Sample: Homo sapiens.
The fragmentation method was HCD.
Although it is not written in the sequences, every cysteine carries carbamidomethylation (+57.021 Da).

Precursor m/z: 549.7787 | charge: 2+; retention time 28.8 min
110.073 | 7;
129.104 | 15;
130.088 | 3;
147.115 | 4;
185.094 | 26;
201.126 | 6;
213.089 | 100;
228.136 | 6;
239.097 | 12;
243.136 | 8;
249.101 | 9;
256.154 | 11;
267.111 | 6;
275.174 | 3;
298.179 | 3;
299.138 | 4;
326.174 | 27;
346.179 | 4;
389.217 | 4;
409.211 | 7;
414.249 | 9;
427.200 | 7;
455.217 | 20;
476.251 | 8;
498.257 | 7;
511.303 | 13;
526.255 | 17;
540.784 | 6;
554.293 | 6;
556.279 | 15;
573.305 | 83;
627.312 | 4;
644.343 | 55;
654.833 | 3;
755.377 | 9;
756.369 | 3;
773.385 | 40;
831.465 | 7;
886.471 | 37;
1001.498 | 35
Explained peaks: [(147.115, "y1"), (275.174, "y2"), (389.217, "y3"), (476.251, "y4"), (573.305, "y5"), (644.343, "y6"), (773.385, "y7"), (886.471, "y8"), (1001.498, "y9"), (213.089, "b2"), (326.174, "b3"), (455.217, "b4"), (526.255, "b5"), (129.104, "y1-18"), (130.088, "y1-17"), (556.279, "y5-17"), (627.312, "y6-17"), (755.377, "y7-18"), (185.094, "a2"), (298.179, "a3"), (498.257, "a5"), (243.136, "int(IE)"), (299.138, "int(PSN)"), (427.200, "int(PSNQ)")]
Peptide: PDIEAPSNQK
Posterior probability: 99%
Molecular formula: C46H75N13O18 | Theoretical neutral mass: 1097.5353 Da | Intensity explained: 82% | Cleavages seen: 9 of 9 | Protein: Sterile alpha motif domain-containing protein 7 (SAMD7, Q7Z3H4) | Protein positions: 227-236 | Observed mass: 1097.543 Da | Order not fixed by the main ion series: none